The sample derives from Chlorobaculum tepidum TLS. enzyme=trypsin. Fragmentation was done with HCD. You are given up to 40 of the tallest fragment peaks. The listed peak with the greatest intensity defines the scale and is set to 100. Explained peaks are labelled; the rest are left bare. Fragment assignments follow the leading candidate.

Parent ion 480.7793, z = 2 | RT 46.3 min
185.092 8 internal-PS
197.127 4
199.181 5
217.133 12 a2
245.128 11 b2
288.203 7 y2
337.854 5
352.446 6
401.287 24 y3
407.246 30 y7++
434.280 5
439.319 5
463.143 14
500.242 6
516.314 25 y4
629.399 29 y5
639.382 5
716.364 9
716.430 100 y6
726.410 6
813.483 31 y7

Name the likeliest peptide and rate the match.
FPSIDLLR (prob. 99%)

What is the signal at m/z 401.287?
m/z 401.287 is labelled y3, which refers to the last 3 residues (LLR), charge 1+.

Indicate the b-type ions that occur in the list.
b2.

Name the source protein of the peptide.
DNA translocase FtsK (ftsK, Q8KBK0), residues 318 to 325.